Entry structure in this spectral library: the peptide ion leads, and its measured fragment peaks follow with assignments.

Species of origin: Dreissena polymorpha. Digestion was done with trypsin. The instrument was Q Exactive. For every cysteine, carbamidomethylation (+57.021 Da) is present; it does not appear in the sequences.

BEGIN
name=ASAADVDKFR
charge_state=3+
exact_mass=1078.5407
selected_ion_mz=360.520
|m/z|I|Ion|
|-----|-----|-----|
|83.061|15||
|84.045|6||
|84.081|30|imm K-NH3|
|86.061|8||
|86.097|61||
|87.056|6||
|88.040|3|imm D|
|101.071|3||
|110.072|10||
|113.071|16||
|115.087|34|int. AA-CO|
|120.081|25|imm F|
|127.087|2||
|129.066|2||
|129.102|44||
|130.086|13||
|131.081|100|a2|
|136.076|28||
|141.066|17|b2-H2O|
|143.081|19|int. AA|
|147.112|17||
|157.133|8||
|158.092|9|y1-NH3|
|159.076|67|b2|
|159.091|4||
|169.133|3||
|175.119|48|y1|
|180.101|9||
|185.128|3||
|187.071|11|int. AD|
|187.107|23|int. DV-CO|
|187.143|3||
|197.129|11||
|212.102|7|b3-H2O|
|213.395|10||
|215.102|6|int. DV|
|217.132|3|y3-NH3^2|
|224.137|3||
|226.119|3||
|230.113|6|b3|
|258.108|18|int. AAD|
|260.195|3||
|272.168|2||
|279.167|3||
|310.175|8||
|322.186|14|y2|
|332.692|16|y5^2|
|344.171|3||
|352.210|9||
|390.204|25|y6^2|
|394.243|3||
|425.723|28|y7^2|
|450.282|47|y3|
|460.285|9||
|461.239|13|y8^2|
|480.281|3||
|504.760|6|y9^2|
|548.283|7|y4-NH3|
|557.330|3||
|565.309|54|y4|
|607.315|3||
|664.378|35|y5|
|779.404|47|y6|
|850.441|29|y7|
END
How sure: 0.99

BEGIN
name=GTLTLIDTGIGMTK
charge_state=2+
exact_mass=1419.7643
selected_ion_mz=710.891
|m/z|I|Ion|
|-----|-----|-----|
|101.071|11||
|110.071|11||
|120.081|36||
|127.086|13||
|129.066|14||
|129.102|62|y1-H2O|
|130.086|8|y1-NH3|
|136.076|53||
|147.112|19|y1|
|157.134|12||
|159.076|16|b2|
|159.091|23||
|169.133|11||
|175.119|23||
|183.149|21||
|185.128|9||
|186.124|13||
|187.144|43|int. TL-CO|
|193.096|9||
|197.128|30|int. TL-H2O|
|199.180|12||
|200.103|19||
|201.123|8||
|211.143|14||
|215.139|39|int. TL|
|244.129|14||
|246.155|8||
|248.160|22|y2|
|249.159|9||
|254.150|56|b3-H2O|
|272.159|13|b3|
|292.165|17||
|310.212|13||
|311.172|9||
|337.186|18||
|355.197|48|b4-H2O|
|373.208|23|b4|
|379.199|15|y3|
|383.226|8||
|384.229|9||
|387.187|9|int. IDTG|
|423.259|11||
|436.222|54|y4|
|440.284|10||
|450.272|21||
|462.230|11||
|468.283|28|b5-H2O|
|486.287|8|b5|
|488.284|10||
|512.327|18||
|549.301|10|y5|
|575.313|11|y11^2|
|606.329|25|y6|
|648.333|23||
|707.376|48|y7|
|804.393|9|y8-H2O|
|822.403|83|y8|
|917.468|9|y9-H2O|
|935.487|100|y9|
|1048.570|55|y10|
|1149.618|34|y11|
|1173.617|8|b12|
|1174.628|15||
|1175.631|20||
END
How sure: 0.99

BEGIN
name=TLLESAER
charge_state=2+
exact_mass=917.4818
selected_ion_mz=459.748
|m/z|I|Ion|
|-----|-----|-----|
|70.066|6||
|72.081|1||
|74.061|8|a1|
|84.045|4|imm E-H2O|
|84.081|11||
|86.091|1||
|86.097|35|imm L/I|
|88.040|1||
|101.071|10||
|102.055|1|imm E|
|110.071|1||
|112.087|1|imm R-NH3|
|120.081|3||
|127.087|1||
|129.102|18||
|130.086|1||
|143.118|7||
|147.113|3||
|158.092|3|y1-NH3|
|169.097|1||
|175.071|1||
|175.119|19|y1|
|187.144|100|a2|
|189.086|2||
|199.180|3||
|201.086|1|int. AE|
|215.115|1||
|215.139|32|b2|
|228.650|3||
|230.149|1||
|243.134|5|int. LE|
|287.134|3|y2-NH3|
|330.167|1|int. LES|
|358.177|1||
|359.239|3||
|375.197|3|y3|
|456.292|8||
|462.230|22|y4|
|573.261|4|y5-H2O|
|591.273|26|y5|
|687.329|1|y6-NH3|
|704.357|53|y6|
|817.443|1|y7|
END
How sure: 0.99

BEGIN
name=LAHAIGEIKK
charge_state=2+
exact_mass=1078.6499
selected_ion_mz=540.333
|m/z|I|Ion|
|-----|-----|-----|
|84.045|8|imm E-H2O|
|84.081|55|imm K-NH3|
|86.097|100|imm L/I|
|96.027|4||
|101.072|4||
|102.055|6|imm E|
|110.071|61|imm H|
|120.081|5||
|127.087|4||
|129.102|97|y1-H2O|
|129.113|5||
|130.086|17|y1-NH3|
|136.076|7||
|147.112|33|y1|
|175.119|34||
|185.129|5|b2|
|199.181|17||
|209.103|26|int. AH|
|239.114|7||
|253.165|7||
|275.210|8|y2|
|322.188|19|b3|
|393.226|8|b4|
|448.270|29|y8^2|
|508.255|6||
|574.357|7|y5|
|621.337|6||
|663.872|5||
|687.448|7|y6|
|692.369|16|b7|
|758.475|23|y7|
|769.465|7||
END
How sure: 0.99

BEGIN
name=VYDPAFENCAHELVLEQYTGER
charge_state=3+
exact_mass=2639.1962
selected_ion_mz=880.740
|m/z|I|Ion|
|-----|-----|-----|
|185.091|11|int. DP-CO|
|201.122|9||
|213.088|17|int. DP|
|235.117|4||
|235.144|100|a2|
|244.166|6||
|263.139|28|b2|
|268.165|5||
|279.097|15|int. YD|
|283.143|23||
|284.123|22|int. DPA|
|311.137|8||
|316.164|12|int. PAF|
|339.201|4||
|361.183|10|y3|
|378.167|28|b3|
|445.206|12|y4-NH3|
|462.229|18|y4|
|464.196|8||
|528.711|22||
|559.246|4||
|585.253|16||
|586.232|4||
|612.218|12||
|625.296|20|y5|
|660.335|5|y11-NH3^2|
|737.362|5|y12^2|
|753.352|36|y6|
|779.371|5||
|812.902|4||
|864.384|9|y7-H2O|
|882.397|46|y7|
|888.338|9||
|901.409|5|y15-NH3^2|
|909.927|13|y15^2|
|910.404|5||
|927.377|10||
|974.443|13|y16^2|
|995.481|82|y8|
|1001.426|5||
|1047.994|21|y17^2|
|1048.486|35||
|1056.420|12||
|1083.493|17|y18^2|
|1094.549|50|y9|
|1123.021|4|y19-H2O^2|
|1123.502|13|y19-NH3^2|
|1132.032|49|y19^2|
|1169.501|17||
|1171.492|13||
|1172.475|5||
|1181.018|8|y20-NH3^2|
|1189.538|11|y20^2|
|1207.632|50|y10|
|1231.602|9||
|1268.560|15||
|1269.588|4||
|1318.649|6|y11-H2O|
|1336.670|50|y11|
|1473.733|50|y12|
|1544.773|24|y13|
|1704.790|11|y14|
|1818.846|10|y15|
|1947.871|4|y16|
END
How sure: 0.99

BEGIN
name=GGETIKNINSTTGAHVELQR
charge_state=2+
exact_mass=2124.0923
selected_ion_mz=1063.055
|m/z|I|Ion|
|-----|-----|-----|
|175.119|18|y1|
|204.086|9||
|213.087|6||
|214.385|19||
|242.187|8|int. IK|
|303.177|6|y2|
|327.130|30|b4-H2O|
|345.140|35|b4|
|412.219|6||
|416.259|16|y3|
|430.228|10|a5|
|440.214|21|b5-H2O|
|458.225|8|b5|
|498.268|8||
|545.304|22|y4|
|644.372|7|y5|
|682.360|8||
|700.360|26|b7|
|781.430|22|y6|
|795.466|19||
|813.444|27|b8|
|834.447|20|y15^2|
|852.465|8|y7|
|854.379|5||
|890.989|6|y16^2|
|909.489|19|y8|
|975.480|6||
|1010.537|20|y9|
|1036.654|29||
|1038.672|7||
|1045.528|8||
|1050.590|7||
|1054.044|9|parent-H2O^2|
|1054.541|38|parent-NH3^2|
|1055.030|32||
|1111.581|19|y10|
|1198.622|37|y11|
|1312.660|100|y12|
|1425.755|49|y13|
|1522.761|7|y14-NH3|
|1539.782|88|y14|
|1667.883|32|y15|
END
How sure: 0.99